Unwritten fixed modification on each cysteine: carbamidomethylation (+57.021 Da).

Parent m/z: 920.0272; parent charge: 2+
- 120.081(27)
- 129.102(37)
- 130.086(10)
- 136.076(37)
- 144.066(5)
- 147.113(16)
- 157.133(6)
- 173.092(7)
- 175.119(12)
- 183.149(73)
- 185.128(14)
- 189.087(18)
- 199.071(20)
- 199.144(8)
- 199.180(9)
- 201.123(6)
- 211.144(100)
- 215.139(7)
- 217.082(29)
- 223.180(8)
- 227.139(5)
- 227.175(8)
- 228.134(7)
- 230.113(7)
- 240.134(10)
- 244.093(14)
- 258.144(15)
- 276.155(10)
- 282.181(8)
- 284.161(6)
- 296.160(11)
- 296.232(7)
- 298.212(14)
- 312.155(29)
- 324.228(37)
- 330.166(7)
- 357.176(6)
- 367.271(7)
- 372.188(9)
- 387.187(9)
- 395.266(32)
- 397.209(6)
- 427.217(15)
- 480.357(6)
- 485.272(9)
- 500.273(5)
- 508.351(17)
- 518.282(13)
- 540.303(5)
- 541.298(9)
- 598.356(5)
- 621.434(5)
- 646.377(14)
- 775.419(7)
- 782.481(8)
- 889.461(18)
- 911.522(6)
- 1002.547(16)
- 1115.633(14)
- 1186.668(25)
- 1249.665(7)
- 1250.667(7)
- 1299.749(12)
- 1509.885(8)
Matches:
1. DTLPLIALINEKLEEK: very strong
Elemental formula: C83H143N19O27
Share of listed intensity explained: 52%
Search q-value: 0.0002
Source protein: M18 family aminopeptidase (TDE_0829, Q73PH0)
Precursor neutral mass: 1838.040 Da
Order taken from the database: D1-T2, L13-E14
Fragment ions:
- 129.102: y1-H2O
- 130.086: y1-NH3
- 147.113: y1
- 189.087: a2
- 199.071: b2-H2O
- 217.082: b2
- 258.144: y2-H2O
- 276.155: y2
- 298.212: LIA internal
- 312.155: b3-H2O
- 324.228: LPL internal
- 330.166: b3
- 357.176: INE internal
- 372.188: NEK internal
- 387.187: y3-H2O
- 395.266: PLIA internal
- 427.217: b4
- 485.272: INEK internal
- 500.273: y4-H2O
- 508.351: PLIAL internal
- 518.282: y4
- 540.303: b5
- 621.434: PLIALI internal
- 646.377: y5
- 775.419: y6
- 889.461: y7
- 911.522: prec-NH3++
- 1002.547: y8
- 1115.633: y9
- 1186.668: y10
- 1299.749: y11
- 1509.885: y13

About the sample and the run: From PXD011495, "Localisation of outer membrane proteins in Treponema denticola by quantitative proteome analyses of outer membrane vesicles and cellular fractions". Sample species: Treponema denticola ATCC 35405. Sample conditions: strain: ATCC 35405. Digestion: trypsin. Instrument used: Q Exactive.